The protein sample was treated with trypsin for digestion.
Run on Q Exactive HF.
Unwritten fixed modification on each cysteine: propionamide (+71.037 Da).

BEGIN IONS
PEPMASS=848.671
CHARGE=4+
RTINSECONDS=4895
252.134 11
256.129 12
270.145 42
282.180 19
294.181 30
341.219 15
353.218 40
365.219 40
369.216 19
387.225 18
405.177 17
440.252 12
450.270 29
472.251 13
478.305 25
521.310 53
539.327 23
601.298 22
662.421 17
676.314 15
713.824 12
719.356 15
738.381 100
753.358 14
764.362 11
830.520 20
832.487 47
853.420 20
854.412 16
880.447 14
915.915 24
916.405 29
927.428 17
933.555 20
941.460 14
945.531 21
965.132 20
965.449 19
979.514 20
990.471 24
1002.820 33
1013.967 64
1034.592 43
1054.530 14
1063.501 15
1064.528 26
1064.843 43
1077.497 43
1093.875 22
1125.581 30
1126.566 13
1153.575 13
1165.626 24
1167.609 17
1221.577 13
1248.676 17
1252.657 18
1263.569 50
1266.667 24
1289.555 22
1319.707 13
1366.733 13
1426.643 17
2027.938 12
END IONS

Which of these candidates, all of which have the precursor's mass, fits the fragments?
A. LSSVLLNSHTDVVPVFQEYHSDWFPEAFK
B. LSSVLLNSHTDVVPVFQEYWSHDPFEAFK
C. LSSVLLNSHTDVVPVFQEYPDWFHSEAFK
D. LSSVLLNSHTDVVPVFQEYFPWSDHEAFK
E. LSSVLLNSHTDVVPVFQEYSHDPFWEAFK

B
How many b and y ions match? 15 for A, 18 for B, 14 for C, 14 for D and 14 for E.

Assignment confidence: 99%
Ion assignments: 270.145 -> b3-H2O; 294.181 -> y2; 341.219 -> int(LLN); 365.219 -> y3; 369.216 -> b4-H2O; 387.225 -> b4; 405.177 -> int(FQE); 601.298 -> int(PVFQE); 676.314 -> y16(3+); 713.824 -> y11(2+); 738.381 -> y6; 764.362 -> int(PVFQEY); 853.420 -> y7; 915.915 -> y14(2+); 965.449 -> y15(2+); 990.471 -> y8; 1013.967 -> y16(2+); 1063.501 -> y17(2+); 1064.528 -> y27(3+); 1077.497 -> y9; 1167.609 -> b11; 1248.676 -> b12-H2O; 1263.569 -> y10; 1266.667 -> b12; 1426.643 -> y11